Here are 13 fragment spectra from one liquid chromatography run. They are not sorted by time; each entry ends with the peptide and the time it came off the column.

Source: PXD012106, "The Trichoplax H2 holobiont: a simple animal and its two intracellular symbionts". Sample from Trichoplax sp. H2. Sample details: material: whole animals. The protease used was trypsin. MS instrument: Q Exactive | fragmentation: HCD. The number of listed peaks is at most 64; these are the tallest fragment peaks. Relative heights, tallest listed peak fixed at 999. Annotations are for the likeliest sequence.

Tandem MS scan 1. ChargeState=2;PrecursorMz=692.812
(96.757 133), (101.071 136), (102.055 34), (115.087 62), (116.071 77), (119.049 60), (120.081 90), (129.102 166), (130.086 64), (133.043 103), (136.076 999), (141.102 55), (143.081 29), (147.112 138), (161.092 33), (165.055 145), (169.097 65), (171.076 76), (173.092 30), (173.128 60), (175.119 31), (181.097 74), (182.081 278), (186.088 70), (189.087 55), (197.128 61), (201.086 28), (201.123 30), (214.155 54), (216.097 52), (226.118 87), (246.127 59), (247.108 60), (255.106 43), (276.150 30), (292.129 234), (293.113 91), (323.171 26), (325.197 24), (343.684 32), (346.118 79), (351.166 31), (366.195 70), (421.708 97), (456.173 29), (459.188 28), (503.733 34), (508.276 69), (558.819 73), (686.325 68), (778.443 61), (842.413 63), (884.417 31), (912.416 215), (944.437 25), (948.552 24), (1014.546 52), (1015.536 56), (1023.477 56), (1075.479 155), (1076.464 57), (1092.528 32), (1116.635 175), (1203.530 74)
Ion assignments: 182.08 y1 +Y | 1023.48 y8 | 459.19 b4 | 686.33 b6 +AR | 912.42 b8 +PE | 1075.48 b9 +Y | 1203.53 b10 +Q | 292.13 y2-H2O | 293.11 y2-NH3 | 456.17 y3-NH3 | 503.73 y8-NH3(2+) | 171.08 a2 | 884.42 a8 | 325.20 internal-PAR | 101.07 imm Q | 102.06 imm E | 136.08 imm Y
Candidate: (pyro)-QSYPARPEYQY
Reliability: very strong, 99%
Probably mixed in: ANC(cam)IDSTAEPAAVFAGEVKK [z=3] - 147.11 y1 | 186.09 b2 | 346.12 b3 | 778.44 y7 | 948.55 y9 | 1116.64 y11
Elution time: 171.3 minutes

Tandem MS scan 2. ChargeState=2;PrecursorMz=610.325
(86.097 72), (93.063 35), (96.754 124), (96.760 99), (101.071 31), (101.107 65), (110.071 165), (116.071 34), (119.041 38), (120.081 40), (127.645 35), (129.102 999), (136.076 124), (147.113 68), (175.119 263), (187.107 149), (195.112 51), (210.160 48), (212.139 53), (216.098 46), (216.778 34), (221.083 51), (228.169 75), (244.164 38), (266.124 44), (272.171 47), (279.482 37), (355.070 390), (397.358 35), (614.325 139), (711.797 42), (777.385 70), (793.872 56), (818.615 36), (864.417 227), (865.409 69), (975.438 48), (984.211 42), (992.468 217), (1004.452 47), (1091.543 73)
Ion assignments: 175.12 y1 +R | 614.33 y5 | 777.39 y6 +Y | 864.42 y7 +S | 992.47 y8 +Q | 1091.54 y9 +V | 228.17 b2 +KV | 210.16 b2-H2O | 101.11 a1 | 86.10 imm L/I | 101.07 imm Q | 136.08 imm Y
Candidate: KVQSYPNIDR
Reliability: very strong, 99%
Elution time: 55.9 minutes

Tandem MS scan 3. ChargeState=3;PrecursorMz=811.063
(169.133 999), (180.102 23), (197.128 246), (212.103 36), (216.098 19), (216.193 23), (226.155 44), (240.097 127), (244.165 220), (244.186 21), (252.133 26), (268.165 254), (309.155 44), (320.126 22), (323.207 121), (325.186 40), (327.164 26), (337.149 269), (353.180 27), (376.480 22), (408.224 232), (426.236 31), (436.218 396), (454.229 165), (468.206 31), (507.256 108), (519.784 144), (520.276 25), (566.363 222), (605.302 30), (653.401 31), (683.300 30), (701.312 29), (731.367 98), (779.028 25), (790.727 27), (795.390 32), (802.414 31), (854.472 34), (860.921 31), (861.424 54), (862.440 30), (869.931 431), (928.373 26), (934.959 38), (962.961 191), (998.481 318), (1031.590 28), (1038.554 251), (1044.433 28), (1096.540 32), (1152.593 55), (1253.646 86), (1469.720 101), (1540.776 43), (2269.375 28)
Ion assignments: 244.17 y2 +PK | 566.36 y5 +PPK | 653.40 y6 +S | 854.47 y8 +SN | 1038.55 y10 +PS | 519.78 y10(2+) | 1152.59 y11 +N | 1253.65 y12 +T | 1469.72 y14 +SE | 869.93 y17(2+) +PTA | 962.96 y19(2+) +GE | 998.48 y20(2+) +A | 1096.54 y22(2+) +PV | 731.37 y22(3+) | 240.10 b2 +(pyro)-QQ | 337.15 b3 +P | 436.22 b4 +V | 507.26 b5 +A | 226.16 y2-H2O | 860.92 y17-H2O(2+) | 861.42 y17-NH3(2+) | 320.13 b3-NH3 | 212.10 a2 | 309.16 a3 | 408.22 a4 | 169.13 internal-PV-CO | 197.13 internal-PV | 216.10 internal-TN | 268.17 internal-PVA | 323.21 internal-PPK | 325.19 internal-QPV | 454.23 internal-PVAGE
Candidate: (pyro)-QQPVAGEPTASETNPSSNSPPKPK
Reliability: very strong, 99%
Elution time: 114.3 minutes

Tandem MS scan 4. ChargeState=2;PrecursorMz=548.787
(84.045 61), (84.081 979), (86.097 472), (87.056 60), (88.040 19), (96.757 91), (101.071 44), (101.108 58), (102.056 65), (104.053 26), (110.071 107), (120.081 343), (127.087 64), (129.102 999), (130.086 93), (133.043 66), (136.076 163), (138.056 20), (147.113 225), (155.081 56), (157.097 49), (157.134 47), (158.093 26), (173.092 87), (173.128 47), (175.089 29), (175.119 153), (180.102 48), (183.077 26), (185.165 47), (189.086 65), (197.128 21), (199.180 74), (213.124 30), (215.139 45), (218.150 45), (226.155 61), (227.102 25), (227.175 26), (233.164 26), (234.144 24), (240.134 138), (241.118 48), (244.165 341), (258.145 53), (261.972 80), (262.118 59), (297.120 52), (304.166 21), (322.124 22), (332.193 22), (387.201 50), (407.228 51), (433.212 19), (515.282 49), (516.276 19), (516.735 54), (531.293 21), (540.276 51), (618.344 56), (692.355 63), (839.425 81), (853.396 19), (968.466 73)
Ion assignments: 147.11 y1 +K | 244.17 y2 +P | 407.23 y3 +Y | 692.36 y6 +GVE | 839.43 y7 +F | 968.47 y8 +E | 258.15 b2 +KE | 853.40 b7 | 129.10 y1-H2O | 130.09 y1-NH3 | 226.16 y2-H2O | 240.13 b2-H2O | 241.12 b2-NH3 | 387.20 b3-H2O | 101.11 a1 | 540.28 precursor-NH3(2+) | 304.17 internal-FGV | 84.05 imm E-H2O | 84.08 imm K-NH3 | 102.06 imm E | 120.08 imm F | 136.08 imm Y
Candidate: KEFGVEYPK
Reliability: very strong, 99%
Elution time: 76.8 minutes

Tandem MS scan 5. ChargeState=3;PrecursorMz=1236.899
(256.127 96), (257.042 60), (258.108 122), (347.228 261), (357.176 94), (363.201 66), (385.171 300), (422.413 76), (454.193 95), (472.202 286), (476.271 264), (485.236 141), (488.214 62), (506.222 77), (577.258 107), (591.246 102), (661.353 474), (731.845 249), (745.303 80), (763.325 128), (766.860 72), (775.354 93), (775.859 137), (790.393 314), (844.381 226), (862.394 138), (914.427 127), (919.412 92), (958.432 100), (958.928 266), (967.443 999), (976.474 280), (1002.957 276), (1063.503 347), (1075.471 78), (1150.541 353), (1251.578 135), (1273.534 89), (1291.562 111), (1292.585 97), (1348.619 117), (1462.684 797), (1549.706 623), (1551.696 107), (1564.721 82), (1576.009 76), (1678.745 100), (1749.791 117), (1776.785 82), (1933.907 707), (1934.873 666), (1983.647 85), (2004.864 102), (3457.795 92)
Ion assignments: 347.23 y3 +LSK | 476.27 y4 +E | 661.35 y6 +GQ | 790.39 y7 +E | 976.47 y8 +W | 1063.50 y9 +S | 1150.54 y10 +S | 1251.58 y11 +T | 1462.68 y13 +PN | 731.85 y13(2+) | 1549.71 y14 +S | 775.35 y14(2+) | 1678.75 y15 +E | 1749.79 y16 +A | 1933.91 y18 +PS | 967.44 y18(2+) | 1002.96 y19(2+) +A | 506.22 b5 | 577.26 b6 +A | 763.33 b8 +AD | 862.39 b9 +V | 919.41 b10 +G | 1291.56 b14 | 1348.62 b15 +G | 766.86 y14-NH3(2+) | 958.43 y18-H2O(2+) | 958.93 y18-NH3(2+) | 488.21 b5-H2O | 745.30 b8-H2O | 844.38 b9-H2O | 256.13 internal-APS | 258.11 internal-EQ | 357.18 internal-VEQ | 385.17 internal-PSAE | 472.20 internal-PSAES | 775.86 y14(2+) 13C
Candidate: ATAFDAADVGSDAVGVEQAPSAESPNTSSWEGQELSK
Reliability: very strong, 99%
Elution time: 269.0 minutes

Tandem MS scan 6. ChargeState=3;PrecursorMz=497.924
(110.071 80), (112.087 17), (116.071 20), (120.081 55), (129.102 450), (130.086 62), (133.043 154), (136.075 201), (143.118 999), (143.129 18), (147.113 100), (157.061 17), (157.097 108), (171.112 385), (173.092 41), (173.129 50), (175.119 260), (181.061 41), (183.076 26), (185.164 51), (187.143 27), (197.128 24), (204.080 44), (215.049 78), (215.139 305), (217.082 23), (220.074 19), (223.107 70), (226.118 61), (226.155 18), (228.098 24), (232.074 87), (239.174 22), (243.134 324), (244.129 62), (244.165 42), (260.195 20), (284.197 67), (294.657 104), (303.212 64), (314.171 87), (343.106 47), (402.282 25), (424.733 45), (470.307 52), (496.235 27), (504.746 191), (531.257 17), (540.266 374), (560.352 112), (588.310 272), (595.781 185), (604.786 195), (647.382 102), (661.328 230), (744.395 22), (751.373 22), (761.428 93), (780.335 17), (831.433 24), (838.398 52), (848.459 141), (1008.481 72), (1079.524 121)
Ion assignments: 175.12 y1 +R | 303.21 y2 +K | 402.28 y3 +V | 560.35 y5 +GT | 647.38 y6 +S | 761.43 y7 +N | 848.46 y8 +S | 424.73 y8(2+) | 1008.48 y9 +C(cam) | 504.75 y9(2+) | 1079.52 y10 +A | 540.27 y10(2+) | 604.79 y11(2+) +E | 661.33 y12(2+) +L | 171.11 b2 +AV | 284.20 b3 +L | 744.40 y7-NH3 | 831.43 y8-NH3 | 496.24 y9-NH3(2+) | 531.26 y10-H2O(2+) | 595.78 y11-H2O(2+) | 143.12 a2 | 204.08 internal-AC(cam)-CO | 215.14 internal-LE-CO | 232.07 internal-AC(cam) | 243.13 internal-LE | 314.17 internal-LEA | 112.09 imm R-NH3 | 133.04 imm C(cam)
Candidate: AVLEAC(cam)SNSGTVKR
Reliability: very strong, 99%
Elution time: 52.9 minutes

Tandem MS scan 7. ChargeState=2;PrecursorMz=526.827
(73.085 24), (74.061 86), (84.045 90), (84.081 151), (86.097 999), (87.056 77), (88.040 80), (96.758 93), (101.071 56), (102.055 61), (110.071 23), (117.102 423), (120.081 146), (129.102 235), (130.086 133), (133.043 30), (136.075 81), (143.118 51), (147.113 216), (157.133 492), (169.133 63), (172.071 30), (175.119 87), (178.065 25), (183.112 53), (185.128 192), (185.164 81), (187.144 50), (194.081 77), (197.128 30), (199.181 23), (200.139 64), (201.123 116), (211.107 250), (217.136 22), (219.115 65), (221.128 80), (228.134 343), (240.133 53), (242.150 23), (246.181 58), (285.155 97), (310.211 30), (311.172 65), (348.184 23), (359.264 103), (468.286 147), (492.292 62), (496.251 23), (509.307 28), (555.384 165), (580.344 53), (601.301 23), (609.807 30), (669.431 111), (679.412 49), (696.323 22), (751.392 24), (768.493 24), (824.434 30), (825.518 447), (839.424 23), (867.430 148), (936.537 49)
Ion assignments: 147.11 y1 +K | 246.18 y2 +V | 359.26 y3 +L | 555.38 y5 +PV | 669.43 y6 +N | 768.49 y7 +V | 825.52 y8 +G | 228.13 b2 +VQ | 285.16 b3 +G | 129.10 y1-H2O | 130.09 y1-NH3 | 211.11 b2-NH3 | 200.14 a2 | 169.13 internal-PV-CO | 197.13 internal-PV | 310.21 internal-PVL | 311.17 internal-VNP | 84.05 imm Q-NH3 | 84.08 imm K-NH3 | 86.10 imm L/I | 87.06 imm N | 101.07 imm Q
Candidate: VQGVNPVLVK
Reliability: very strong, 99%
Elution time: 120.2 minutes

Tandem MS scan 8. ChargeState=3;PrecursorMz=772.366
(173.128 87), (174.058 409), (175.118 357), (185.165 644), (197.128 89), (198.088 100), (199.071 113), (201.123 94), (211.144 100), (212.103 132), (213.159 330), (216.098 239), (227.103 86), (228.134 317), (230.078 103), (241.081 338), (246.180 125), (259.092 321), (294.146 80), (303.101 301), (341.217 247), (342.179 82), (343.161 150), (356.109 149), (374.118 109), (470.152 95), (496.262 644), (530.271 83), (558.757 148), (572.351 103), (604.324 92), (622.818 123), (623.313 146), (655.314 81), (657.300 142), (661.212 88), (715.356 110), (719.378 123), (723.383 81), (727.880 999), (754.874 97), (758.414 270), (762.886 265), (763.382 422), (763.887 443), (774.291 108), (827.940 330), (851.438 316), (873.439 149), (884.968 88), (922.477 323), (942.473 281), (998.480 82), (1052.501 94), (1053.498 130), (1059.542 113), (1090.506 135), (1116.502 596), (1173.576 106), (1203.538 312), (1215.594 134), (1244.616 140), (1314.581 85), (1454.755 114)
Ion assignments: 175.12 y1 +R | 496.26 y4 +PHS | 723.38 y6 +NL | 851.44 y8 +GA | 922.48 y9 +A | 1059.54 y10 +H | 530.27 y10(2+) | 1173.58 y11 +N | 1244.62 y12 +A | 622.82 y12(2+) | 1454.76 y14 +PL | 727.88 y14(2+) | 827.94 y16(2+) +LS | 884.97 y17(2+) +N | 942.47 y18(2+) +D | 174.06 b1 +(ac)-M | 303.10 b2 +E | 661.21 b5 +EDN | 774.29 b6 +L | 719.38 y14-NH3(2+) | 762.89 y15-NH3(2+) | 998.48 y19-NH3(2+) | 173.13 internal-LS-CO | 201.12 internal-LS | 211.14 internal-PL | 228.13 internal-NL | 230.08 internal-DN | 241.08 internal-EE-H2O | 259.09 internal-EE | 343.16 internal-DNL | 356.11 internal-EED-H2O | 374.12 internal-EED | 763.38 y15-NH3(2+) 13C | 763.89 y15-NH3(2+) 13C2
Candidate: (ac)-MEEDNLSPLANHAGANLPHSR
Reliability: very strong, 99%
Elution time: 187.9 minutes

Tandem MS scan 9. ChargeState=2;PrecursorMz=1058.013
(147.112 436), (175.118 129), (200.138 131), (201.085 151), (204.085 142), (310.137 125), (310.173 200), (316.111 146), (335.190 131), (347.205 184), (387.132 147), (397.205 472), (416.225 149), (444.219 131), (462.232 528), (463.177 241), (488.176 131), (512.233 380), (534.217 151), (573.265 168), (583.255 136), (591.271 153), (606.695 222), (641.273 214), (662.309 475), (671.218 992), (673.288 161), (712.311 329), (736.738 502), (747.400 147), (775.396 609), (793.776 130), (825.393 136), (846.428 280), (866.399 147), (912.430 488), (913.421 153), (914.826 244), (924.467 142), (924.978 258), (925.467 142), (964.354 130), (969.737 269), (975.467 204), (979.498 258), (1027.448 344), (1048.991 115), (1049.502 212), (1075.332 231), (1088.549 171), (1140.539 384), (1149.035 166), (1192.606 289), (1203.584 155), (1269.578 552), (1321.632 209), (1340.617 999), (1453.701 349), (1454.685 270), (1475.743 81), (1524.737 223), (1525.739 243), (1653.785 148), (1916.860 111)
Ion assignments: 147.11 y1 +K | 310.17 y2 +Y | 397.21 y3 +S | 512.23 y4 +D | 641.27 y5 +E | 712.31 y6 +A | 825.39 y7 +L | 912.43 y8 +S | 1027.45 y9 +D | 1140.54 y10 +L | 1269.58 y11 +E | 1340.62 y12 +A | 1453.70 y13 +I | 1524.74 y14 +A | 1653.79 y15 +E | 200.14 b2 +KA | 347.21 b3 +F | 462.23 b4 +D | 591.27 b5 +E | 662.31 b6 +A | 775.40 b7 +I | 846.43 b8 +A | 975.47 b9 +E | 1088.55 b10 +L | 1203.58 b11 +D | 444.22 b4-H2O | 573.27 b5-H2O | 747.40 a7 | 1048.99 precursor-H2O(2+) | 1049.50 precursor-NH3(2+) | 201.09 internal-EA | 316.11 internal-DEA | 463.18 internal-AFDE | 1525.74 y14 13C
Candidate: KAFDEAIAELDSLAEDSYK
Reliability: very strong, 99%
Elution time: 409.2 minutes

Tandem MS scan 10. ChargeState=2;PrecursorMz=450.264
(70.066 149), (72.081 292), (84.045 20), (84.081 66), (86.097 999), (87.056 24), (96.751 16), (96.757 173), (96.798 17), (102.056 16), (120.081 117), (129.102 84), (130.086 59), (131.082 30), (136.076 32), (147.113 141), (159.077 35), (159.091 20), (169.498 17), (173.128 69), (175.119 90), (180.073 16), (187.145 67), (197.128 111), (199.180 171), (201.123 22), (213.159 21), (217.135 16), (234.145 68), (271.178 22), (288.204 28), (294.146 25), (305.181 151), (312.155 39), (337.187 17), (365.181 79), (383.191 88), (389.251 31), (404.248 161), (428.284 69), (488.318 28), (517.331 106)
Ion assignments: 147.11 y1 +K | 234.15 y2 +S | 305.18 y3 +A | 404.25 y4 +V | 517.33 y5 +L | 312.16 b3 +(pyro)-QLS | 383.19 b4 +A | 129.10 y1-H2O | 130.09 y1-NH3 | 294.15 b3-H2O | 365.18 b4-H2O | 84.05 a1 | 197.13 a2 | 131.08 internal-SA-CO | 159.08 internal-SA | 173.13 internal-LS-CO | 201.12 internal-LS | 213.16 internal-LV | 72.08 imm V | 84.08 imm K-NH3 | 86.10 imm L/I
Candidate: (pyro)-QLSALVASK
Reliability: very strong, 99%
Elution time: 219.7 minutes

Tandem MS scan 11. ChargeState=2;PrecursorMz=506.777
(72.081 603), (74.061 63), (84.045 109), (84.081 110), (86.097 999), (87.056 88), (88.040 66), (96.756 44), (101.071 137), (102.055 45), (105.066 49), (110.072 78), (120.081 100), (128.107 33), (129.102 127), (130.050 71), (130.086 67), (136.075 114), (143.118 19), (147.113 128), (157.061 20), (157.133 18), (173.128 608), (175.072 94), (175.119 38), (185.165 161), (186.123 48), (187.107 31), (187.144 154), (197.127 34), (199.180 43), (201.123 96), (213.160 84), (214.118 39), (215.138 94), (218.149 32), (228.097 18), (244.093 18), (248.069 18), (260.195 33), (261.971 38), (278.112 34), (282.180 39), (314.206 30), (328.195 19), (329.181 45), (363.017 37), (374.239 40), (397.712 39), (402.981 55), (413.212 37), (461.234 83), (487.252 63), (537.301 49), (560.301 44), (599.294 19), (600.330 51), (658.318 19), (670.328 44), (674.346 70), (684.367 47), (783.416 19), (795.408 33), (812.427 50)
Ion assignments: 147.11 y1 +K | 260.20 y2 +L | 374.24 y3 +N | 537.30 y4 +Y | 684.37 y5 +F | 812.43 y6 +Q | 201.12 b2 +SI | 329.18 b3 +Q | 129.10 y1-H2O | 130.09 y1-NH3 | 795.41 y6-NH3 | 173.13 a2 | 278.11 internal-YN | 84.05 imm Q-NH3 | 84.08 imm K-NH3 | 86.10 imm L/I | 87.06 imm N | 101.07 imm Q | 120.08 imm F | 136.08 imm Y
Candidate: SIQFYNLK
Reliability: very strong, 99%
Probably mixed in: IVTITGSAVNVDQAK [z=3] - 213.16 b2 | 218.15 y2 | 314.21 b3 | 461.23 y4 | 560.30 y5 | 674.35 y6
Elution time: 155.8 minutes

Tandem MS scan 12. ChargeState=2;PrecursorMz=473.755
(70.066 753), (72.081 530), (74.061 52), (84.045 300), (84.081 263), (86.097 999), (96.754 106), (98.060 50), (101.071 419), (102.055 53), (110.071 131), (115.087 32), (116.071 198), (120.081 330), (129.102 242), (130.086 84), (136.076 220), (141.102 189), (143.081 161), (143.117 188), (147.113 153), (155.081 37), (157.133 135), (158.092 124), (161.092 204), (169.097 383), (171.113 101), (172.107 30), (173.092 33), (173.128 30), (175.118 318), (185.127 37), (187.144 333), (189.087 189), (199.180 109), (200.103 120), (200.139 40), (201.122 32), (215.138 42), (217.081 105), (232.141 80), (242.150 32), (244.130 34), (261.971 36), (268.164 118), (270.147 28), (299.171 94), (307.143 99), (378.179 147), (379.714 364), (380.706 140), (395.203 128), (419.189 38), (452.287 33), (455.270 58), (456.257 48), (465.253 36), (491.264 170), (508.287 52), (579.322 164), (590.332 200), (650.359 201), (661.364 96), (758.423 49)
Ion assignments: 147.11 y1 +K | 307.14 y2 +C(cam) | 378.18 y3 +A | 491.26 y4 +I | 590.33 y5 +V | 661.36 y6 +A | 758.42 y7 +P | 379.71 y7(2+) | 189.09 b2 +ST | 129.10 y1-H2O | 130.09 y1-NH3 | 161.09 a2 | 268.16 internal-PAV | 452.29 internal-PAVIA | 70.07 imm P | 72.08 imm V | 74.06 imm T | 84.08 imm K-NH3 | 86.10 imm L/I
Candidate: STPAVIAC(cam)K
Reliability: very strong, 99%
Elution time: 64.9 minutes

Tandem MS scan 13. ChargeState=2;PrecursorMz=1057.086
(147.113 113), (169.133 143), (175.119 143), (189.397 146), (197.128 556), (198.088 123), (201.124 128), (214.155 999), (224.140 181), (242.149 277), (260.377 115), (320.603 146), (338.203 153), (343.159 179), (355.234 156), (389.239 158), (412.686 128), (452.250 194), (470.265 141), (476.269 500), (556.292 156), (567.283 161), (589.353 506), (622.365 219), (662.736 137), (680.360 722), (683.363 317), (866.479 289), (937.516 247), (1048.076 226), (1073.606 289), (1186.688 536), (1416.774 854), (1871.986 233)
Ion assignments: 147.11 y1 +K | 389.24 y3 +LE | 476.27 y4 +S | 589.35 y5 +L | 1073.61 y9 | 1186.69 y10 +I | 1416.77 y12 +TE | 242.15 b2 +QI | 355.23 b3 +L | 470.27 b4 +D | 224.14 b2-H2O | 338.20 b3-NH3 | 452.25 b4-H2O | 567.28 b5-NH3 | 680.36 b6-NH3 | 214.16 a2 | 1048.08 precursor-H2O(2+) | 201.12 internal-LS | 343.16 internal-LDN
Candidate: QILDNLTEIEELLLSLEK
Reliability: very strong, 99%
Elution time: 432.1 minutes